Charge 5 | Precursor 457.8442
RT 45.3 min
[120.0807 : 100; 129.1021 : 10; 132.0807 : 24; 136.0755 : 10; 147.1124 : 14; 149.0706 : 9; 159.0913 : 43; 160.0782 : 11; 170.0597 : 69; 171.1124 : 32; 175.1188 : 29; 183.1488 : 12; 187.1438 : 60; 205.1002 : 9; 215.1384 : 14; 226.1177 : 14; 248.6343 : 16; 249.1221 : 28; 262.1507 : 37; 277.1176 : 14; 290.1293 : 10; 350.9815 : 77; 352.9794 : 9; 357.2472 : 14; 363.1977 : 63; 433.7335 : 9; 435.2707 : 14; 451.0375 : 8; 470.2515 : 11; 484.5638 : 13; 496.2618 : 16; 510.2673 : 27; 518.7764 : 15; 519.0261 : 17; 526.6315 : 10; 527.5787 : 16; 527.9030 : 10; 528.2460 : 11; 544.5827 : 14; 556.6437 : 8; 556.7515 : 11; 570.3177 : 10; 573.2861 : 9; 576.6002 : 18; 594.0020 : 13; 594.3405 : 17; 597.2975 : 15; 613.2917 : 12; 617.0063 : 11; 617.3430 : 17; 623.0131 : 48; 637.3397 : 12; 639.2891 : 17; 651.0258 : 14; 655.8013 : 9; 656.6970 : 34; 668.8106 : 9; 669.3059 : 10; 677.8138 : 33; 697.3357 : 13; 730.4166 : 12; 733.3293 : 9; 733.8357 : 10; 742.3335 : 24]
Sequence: WMTSLAPNRRTKFVSFTSR, probability 0.90
Modified residues: none
Molecular formula: C102H161N31O27S
Error: -2.3 ppm
Intensity explained: 33%
Bonds covered: 8 of 18
Taxon: Homo sapiens
Order not shown by the fragments: W1-M2, L5-V14
Assigned peaks: 120.08 [imm. F]; 363.20 [y3]; 623.01 [y16+++]; 159.09 [imm. W]; 262.15 [y2]; 656.70 [y17+++]; 175.12 [y1]; 510.27 [y4]; 594.34 [y15+++ 13C]; 597.30 [y5]; 594.00 [y15+++]; 290.13 [a2]

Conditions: Sample species: Homo sapiens. The protein sample was treated with trypsin for digestion. Ion dissociation was performed by HCD.